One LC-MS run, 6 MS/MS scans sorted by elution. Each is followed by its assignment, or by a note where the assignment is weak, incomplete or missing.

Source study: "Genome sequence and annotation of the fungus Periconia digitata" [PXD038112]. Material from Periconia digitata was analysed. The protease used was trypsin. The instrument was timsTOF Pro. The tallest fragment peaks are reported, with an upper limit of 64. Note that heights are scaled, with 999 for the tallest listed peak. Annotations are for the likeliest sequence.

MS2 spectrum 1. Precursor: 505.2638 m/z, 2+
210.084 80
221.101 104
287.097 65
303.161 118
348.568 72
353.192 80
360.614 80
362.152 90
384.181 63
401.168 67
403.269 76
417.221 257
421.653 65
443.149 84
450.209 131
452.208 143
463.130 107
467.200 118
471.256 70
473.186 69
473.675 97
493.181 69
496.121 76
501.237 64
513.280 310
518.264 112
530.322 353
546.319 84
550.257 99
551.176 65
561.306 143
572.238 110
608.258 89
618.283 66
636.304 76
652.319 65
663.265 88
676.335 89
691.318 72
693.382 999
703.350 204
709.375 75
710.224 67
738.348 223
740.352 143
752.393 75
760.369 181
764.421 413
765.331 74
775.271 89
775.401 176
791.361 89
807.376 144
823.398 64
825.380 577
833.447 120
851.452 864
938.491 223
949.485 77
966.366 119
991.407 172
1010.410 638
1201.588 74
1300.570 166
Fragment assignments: y(8)-H2O++ = 417.22, y(5) = 530.32, b(6) = 608.26, y(6) = 693.38, y(7) = 764.42, y(8)-H2O = 833.45, y(8) = 851.45, y(9) = 938.49
Suggested sequence: ASSAYQVVGK (confident)
PTMs: none; Elemental formula: C44H72N12O15; Calculated mass: 1008.5240 Da; Share of listed intensity explained: 33%; Bond coverage: 6 of 9; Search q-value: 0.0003; Residues the ladder does not order: V7-K10

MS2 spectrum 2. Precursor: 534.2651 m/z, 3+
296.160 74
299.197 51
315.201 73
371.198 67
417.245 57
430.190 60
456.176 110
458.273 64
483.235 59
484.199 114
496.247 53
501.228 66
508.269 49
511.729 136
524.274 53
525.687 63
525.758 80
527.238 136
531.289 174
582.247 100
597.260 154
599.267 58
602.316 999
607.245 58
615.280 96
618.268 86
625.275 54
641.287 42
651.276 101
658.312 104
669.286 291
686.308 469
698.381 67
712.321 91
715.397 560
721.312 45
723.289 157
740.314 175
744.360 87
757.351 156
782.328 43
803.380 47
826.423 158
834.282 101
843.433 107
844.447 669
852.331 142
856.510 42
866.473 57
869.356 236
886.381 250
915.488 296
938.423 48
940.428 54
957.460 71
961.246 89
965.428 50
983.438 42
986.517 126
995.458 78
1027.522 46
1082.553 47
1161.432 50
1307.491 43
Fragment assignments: y(4) = 417.25, b(4) = 430.19, b(5)-NH3 = 484.20, b(5) = 501.23, y(5) = 531.29, b(6)-H2O = 597.26, y(6) = 602.32, b(6) = 615.28, a(7) = 658.31, b(7)-NH3 = 669.29, b(7) = 686.31, y(7)-NH3 = 698.38, y(7) = 715.40, b(8)-NH3 = 740.31, b(8) = 757.35, y(8) = 844.45, b(9)-NH3 = 869.36, b(9) = 886.38, y(9) = 915.49, y(10) = 986.52, y(11)-H2O = 1082.55
Suggested sequence: SNLDANAAELANAQAK (confident)
PTMs: none; Elemental formula: C65H109N21O26; Calculated mass: 1599.7853 Da; Share of listed intensity explained: 62%; Bond coverage: 9 of 15; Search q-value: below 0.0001; Residues the ladder does not order: S1-D4, A13-K16

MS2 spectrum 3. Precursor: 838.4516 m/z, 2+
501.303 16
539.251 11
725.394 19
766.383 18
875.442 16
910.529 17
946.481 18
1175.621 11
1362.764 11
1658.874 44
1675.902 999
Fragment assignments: y(5) = 501.30, b(5) = 539.25, b(7) = 766.38, y(9) = 910.53, b(11) = 1175.62, p = 1675.90
Suggested sequence: NISHSINPLAQPSGLK (tentative)

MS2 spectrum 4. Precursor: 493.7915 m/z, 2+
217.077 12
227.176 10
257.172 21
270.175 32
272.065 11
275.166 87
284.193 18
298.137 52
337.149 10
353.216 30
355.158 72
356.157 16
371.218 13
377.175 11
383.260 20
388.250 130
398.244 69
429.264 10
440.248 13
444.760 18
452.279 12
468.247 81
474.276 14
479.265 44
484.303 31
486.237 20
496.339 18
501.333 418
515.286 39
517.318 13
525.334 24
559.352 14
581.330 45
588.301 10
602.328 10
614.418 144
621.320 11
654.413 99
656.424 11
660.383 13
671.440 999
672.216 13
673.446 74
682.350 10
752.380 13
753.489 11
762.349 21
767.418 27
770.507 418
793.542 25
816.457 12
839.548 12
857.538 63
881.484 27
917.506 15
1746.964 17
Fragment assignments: b(2) = 217.08, y(2) = 275.17, int. GLI = 284.19, b(3)-H2O = 298.14, b(4)-H2O = 355.16, int. VGLI = 383.26, y(3) = 388.25, y(4)-NH3 = 484.30, y(4) = 501.33, b(6)-H2O = 581.33, y(5) = 614.42, y(6)-NH3 = 654.41, y(6) = 671.44, y(7) = 770.51, y(8) = 857.54
Suggested sequence: ESVGLILQK (confident)
PTMs: none; Elemental formula: C44H79N11O14; Calculated mass: 985.5808 Da; Share of listed intensity explained: 75%; Bond coverage: 7 of 8; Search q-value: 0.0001; Residues the ladder does not order: Q8-K9

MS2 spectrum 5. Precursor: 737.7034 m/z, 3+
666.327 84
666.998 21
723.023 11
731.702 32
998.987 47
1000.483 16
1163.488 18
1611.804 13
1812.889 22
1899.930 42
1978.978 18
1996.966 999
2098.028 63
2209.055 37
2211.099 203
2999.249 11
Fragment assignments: y(18)+++ = 666.33, p-H2O+++ = 731.70, y(18)++ = 998.99, y(14) = 1611.80, y(16) = 1812.89, y(17) = 1899.93, y(18)-H2O = 1978.98, y(18) = 1996.97, y(19) = 2098.03, p = 2211.10
Suggested sequence: ITPSNSLDDDDPTKPVDLLR (fairly confident)
PTMs: none; Elemental formula: C94H155N25O36; Calculated mass: 2210.1067 Da; Share of listed intensity explained: 93%; Bond coverage: 5 of 19; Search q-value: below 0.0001; Residues the ladder does not order: N5-S6, L7-R20

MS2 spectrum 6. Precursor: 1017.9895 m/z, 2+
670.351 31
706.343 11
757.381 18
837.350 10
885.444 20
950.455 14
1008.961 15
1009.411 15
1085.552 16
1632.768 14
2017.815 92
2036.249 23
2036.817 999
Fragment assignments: y(6) = 670.35, y(7) = 757.38, b(8) = 837.35, y(8) = 885.44, b(9) = 950.46, y(10) = 1085.55
Suggested sequence: SEFGETSVLSLQSPATPER (fairly confident)
PTMs: none; Elemental formula: C87H139N23O33; Calculated mass: 2033.9906 Da; Share of listed intensity explained: 9%; Bond coverage: 5 of 18; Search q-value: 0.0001; Residues the ladder does not order: S1-V8, S10-L11, P14-R19